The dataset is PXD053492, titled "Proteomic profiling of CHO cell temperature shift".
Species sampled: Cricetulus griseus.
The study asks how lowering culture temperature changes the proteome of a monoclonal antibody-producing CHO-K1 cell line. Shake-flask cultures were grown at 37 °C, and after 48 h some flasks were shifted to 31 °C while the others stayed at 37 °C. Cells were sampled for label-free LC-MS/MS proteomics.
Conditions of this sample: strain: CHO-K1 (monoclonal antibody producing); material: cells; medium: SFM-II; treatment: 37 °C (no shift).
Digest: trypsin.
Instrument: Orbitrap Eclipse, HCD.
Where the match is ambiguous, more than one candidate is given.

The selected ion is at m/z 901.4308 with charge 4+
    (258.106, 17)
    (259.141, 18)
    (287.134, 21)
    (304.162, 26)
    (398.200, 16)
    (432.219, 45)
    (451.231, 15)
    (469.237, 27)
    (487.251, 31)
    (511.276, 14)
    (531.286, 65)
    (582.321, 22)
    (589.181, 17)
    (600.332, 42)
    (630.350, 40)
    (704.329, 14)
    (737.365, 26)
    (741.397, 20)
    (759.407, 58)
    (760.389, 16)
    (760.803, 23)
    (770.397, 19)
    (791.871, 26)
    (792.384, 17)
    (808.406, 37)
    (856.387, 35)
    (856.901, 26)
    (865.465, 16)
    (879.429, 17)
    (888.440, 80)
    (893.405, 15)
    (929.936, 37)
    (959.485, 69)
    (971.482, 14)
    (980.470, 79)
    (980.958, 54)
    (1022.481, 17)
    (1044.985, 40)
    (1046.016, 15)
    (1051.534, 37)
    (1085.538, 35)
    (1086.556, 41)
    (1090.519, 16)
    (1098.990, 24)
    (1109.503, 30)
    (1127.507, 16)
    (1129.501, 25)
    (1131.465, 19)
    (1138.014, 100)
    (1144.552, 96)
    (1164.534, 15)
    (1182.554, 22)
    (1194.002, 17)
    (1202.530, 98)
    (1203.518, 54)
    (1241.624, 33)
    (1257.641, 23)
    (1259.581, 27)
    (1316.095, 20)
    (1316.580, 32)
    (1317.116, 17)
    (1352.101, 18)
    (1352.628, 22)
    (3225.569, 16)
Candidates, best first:
  ASGASILSTLANLEGEETFEATMLGQAEEVVQER + a sodium ion in place of a proton (+21.982 Da) (site open) (highly likely, 90%)
Protein's organism: Cricetulus griseus
Ions assigned:
258.106  int QE
259.141  a4
287.134  b4
304.162  y2
432.219  y3
469.237  b6-H2O
487.251  b6
531.286  y4
582.321  b7-H2O
600.332  b7
630.350  y5
741.397  y6-H2O
759.407  y6
770.397  b9-H2O
856.387  y15^2+
888.440  y7
929.936  y16^2+
959.485  y8
980.470  y17^2+
1044.985  y18^2+
1109.503  y19^2+
1129.501  y20-NH3^2+
1138.014  y20^2+
1144.552  y10
1194.002  y21-NH3^2+
1202.530  y21^2+
1257.641  y11
1316.095  y23^2+